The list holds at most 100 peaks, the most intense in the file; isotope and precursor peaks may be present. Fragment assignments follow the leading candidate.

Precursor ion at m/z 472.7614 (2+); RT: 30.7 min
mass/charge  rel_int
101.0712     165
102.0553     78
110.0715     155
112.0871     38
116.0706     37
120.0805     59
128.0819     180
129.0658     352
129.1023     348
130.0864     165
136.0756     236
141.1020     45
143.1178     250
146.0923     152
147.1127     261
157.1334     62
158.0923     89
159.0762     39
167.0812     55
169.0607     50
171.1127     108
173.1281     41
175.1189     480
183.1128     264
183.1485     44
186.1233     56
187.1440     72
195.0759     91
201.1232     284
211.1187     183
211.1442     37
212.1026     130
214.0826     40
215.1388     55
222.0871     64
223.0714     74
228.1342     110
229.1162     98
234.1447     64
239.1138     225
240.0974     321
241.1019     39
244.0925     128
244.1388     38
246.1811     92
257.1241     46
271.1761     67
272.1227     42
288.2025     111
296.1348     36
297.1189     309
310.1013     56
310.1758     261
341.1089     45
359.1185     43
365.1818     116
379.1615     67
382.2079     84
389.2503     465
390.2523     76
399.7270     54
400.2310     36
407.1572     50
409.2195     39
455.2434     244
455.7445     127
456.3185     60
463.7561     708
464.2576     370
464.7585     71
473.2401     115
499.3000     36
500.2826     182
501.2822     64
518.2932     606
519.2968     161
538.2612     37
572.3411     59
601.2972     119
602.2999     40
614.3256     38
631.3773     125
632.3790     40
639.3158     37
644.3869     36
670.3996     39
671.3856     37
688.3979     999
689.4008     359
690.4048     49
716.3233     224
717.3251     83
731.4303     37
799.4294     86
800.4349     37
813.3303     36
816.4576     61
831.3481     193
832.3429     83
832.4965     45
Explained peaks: 688.40 = y6, 463.76 = p-H2O++, 518.29 = y4, 175.12 = y1, 389.25 = y3, 464.26 = p-H2O++ 13C, 689.40 = y6 13C, 240.10 = b2-NH3, 297.12 = b3-NH3, 143.12 = int. GL-CO, 239.11 = b2-H2O, 500.28 = y4-H2O, 101.07 = a1, 519.30 = y4 13C, 631.38 = y5, 288.20 = y2, 171.11 = int. GL, 158.09 = y1-NH3, 799.43 = y7-NH3, 102.06 = imm E, 390.25 = y3 13C, 187.14 = int. TI-CO, 464.76 = p-H2O++ 13C2, 271.18 = y2-NH3, 501.28 = y4-H2O 13C, 816.46 = y7, 215.14 = int. TI, 399.73 = y7-H2O++, 690.40 = y6 13C2, 257.12 = b2, 632.38 = y5 13C, 241.10 = b2-NH3 13C, 409.22 = b4-H2O, 112.09 = imm R-NH3, 538.26 = b5-H2O, 800.43 = y7-NH3 13C, 639.32 = b6-H2O, 296.13 = b3-H2O, 400.23 = y7-H2O++ 13C
What it could be:
- QQGLETIR, near certain
Mods: none
Theoretical neutral mass: 943.5087 Da
Precursor error: -0.5 ppm
Bonds covered: 7 of 7
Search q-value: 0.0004
Order not shown by the fragments: none

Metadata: The sample was sourced from Drosophila melanogaster. Digest: trypsin. Acquisition details: instrument Q Exactive, fragmentation HCD.